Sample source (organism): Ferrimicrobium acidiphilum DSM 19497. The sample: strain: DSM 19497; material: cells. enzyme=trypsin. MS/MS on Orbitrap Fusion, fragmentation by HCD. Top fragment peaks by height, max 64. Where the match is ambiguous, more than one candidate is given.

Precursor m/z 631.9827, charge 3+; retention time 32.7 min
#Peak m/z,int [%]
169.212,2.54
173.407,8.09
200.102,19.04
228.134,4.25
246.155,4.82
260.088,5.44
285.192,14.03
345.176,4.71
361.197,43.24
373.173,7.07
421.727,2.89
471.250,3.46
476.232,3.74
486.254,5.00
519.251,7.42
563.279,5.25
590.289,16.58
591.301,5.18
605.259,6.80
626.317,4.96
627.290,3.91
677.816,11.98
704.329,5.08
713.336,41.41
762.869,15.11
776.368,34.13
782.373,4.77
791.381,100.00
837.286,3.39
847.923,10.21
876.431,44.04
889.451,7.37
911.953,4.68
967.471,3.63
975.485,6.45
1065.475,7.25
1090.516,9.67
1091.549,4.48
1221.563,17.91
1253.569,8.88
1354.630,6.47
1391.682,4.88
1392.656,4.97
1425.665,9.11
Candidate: AAGLGVATYDEKLEN(+0.98)WR (0.99)
Mods: deamidation on N15; Chemical formula: C84H128N22O28; Calculated monoisotopic mass: 1892.9268 Da; Precursor mass error: -0.3 ppm; Matched intensity: 66%; Protein: p-aminobenzoate N-oxygenase AurF (FEAC_14740, A0A0D8FUP8); Taxon: Ferrimicrobium acidiphilum; Neutral mass: 1892.926 Da; Stretches of unproven order: E11-N15, W16-R17
Peak identities: 361.197 -> y(2), 975.485 -> y(7), 1090.516 -> y(8), 1253.569 -> y(9), 627.290 -> y(9)++, 1354.630 -> y(10), 677.816 -> y(10)++, 1425.665 -> y(11), 713.336 -> y(11)++, 762.869 -> y(12)++, 791.381 -> y(13)++, 847.923 -> y(14)++, 876.431 -> y(15)++, 911.953 -> y(16)++, 200.102 -> b(3), 704.329 -> y(11)-H2O++, 782.373 -> y(13)-H2O++, 228.134 -> int(GLG), 373.173 -> int(DEK), 486.254 -> int(DEKL)